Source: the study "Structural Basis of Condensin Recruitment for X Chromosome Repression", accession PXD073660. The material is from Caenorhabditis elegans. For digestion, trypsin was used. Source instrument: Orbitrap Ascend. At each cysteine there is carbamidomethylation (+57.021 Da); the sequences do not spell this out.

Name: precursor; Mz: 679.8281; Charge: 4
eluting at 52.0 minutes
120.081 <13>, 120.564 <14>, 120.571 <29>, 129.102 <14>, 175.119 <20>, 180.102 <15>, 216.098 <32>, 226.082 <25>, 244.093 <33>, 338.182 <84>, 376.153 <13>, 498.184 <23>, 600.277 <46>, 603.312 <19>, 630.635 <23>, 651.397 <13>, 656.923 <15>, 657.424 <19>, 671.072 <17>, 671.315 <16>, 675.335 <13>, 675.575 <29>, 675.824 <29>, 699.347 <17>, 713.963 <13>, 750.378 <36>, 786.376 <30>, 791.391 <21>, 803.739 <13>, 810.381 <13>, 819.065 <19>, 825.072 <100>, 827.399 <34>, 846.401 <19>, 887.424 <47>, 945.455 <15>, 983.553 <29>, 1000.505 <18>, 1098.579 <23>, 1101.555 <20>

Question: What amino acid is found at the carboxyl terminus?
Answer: The residue is arginine (R).

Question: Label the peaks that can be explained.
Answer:
- y1, 175.119
- y2, 338.182
- y4, 600.277
- y5, 699.347
- y6, 786.376
- y7, 887.424
- y8, 1000.505
- y9, 1101.555
- y14²⁺, 846.401
- y16²⁺, 945.455
- y16³⁺, 630.635
- y21³⁺, 791.391
- y22³⁺, 825.072
- b2, 244.093
- b8, 827.399
- b2-H2O, 226.082
- b8-NH3, 810.381
- a2, 216.098
- precursor-NH3⁴⁺, 675.575
- imm(F), 120.081
- precursor-NH3⁴⁺+i, 675.824

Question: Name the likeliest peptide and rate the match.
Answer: NETGRPATPTM(+15.99)EADKTLTSVFDYR
Assignment confidence: 99%

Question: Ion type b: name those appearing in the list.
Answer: b2 and b8.

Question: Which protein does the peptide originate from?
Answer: Condensin complex subunit dpy-26 (dpy-26, G5EGE9), residues 1053 to 1076.

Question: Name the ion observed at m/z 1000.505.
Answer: The signal at m/z 1000.505 is annotated y8: the last 8 residues (LTSVFDYR), charge 1+.